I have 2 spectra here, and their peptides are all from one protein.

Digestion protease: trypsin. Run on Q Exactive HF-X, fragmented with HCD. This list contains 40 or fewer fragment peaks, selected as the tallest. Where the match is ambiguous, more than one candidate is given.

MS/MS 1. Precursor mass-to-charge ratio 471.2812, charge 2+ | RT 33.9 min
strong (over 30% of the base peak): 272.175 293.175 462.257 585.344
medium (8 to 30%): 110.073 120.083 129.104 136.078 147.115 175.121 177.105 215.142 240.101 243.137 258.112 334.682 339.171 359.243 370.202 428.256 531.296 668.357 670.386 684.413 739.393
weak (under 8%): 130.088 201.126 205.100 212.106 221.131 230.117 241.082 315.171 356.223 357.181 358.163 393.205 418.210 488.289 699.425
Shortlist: {"IEIAKDPR": "probable, 95%"}
Assignments: [(175.121, "y1"), (215.142, "a2"), (243.137, "b2"), (272.175, "y2"), (315.171, "int. AKD"), (356.223, "b3"), (428.256, "int. IAKD"), (670.386, "b6"), (699.425, "y6")]

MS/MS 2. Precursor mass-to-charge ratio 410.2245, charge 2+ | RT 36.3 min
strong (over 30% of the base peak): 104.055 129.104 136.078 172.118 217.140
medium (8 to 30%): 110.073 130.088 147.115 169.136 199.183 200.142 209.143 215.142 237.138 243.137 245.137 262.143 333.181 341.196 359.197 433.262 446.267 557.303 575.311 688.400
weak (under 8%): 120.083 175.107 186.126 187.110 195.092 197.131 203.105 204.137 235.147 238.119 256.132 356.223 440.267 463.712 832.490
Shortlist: {"MIEIAKD": "confident, 99%"}
Assignments: [(104.055, "imm. M"), (217.140, "a2"), (245.137, "b2"), (262.143, "y2"), (333.181, "y3"), (356.223, "int. IEI"), (446.267, "y4"), (557.303, "y5-H2O"), (575.311, "y5"), (688.400, "y6")]

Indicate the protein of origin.
PTS system mannose-specific EIIAB component (RAK27_14615, A0AAW9JTM5, Carnobacterium maltaromaticum).

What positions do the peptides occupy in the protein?
MIEIAKD (228-234), IEIAKDPR (229-236).

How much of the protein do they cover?
9 of its 330 residues (3%).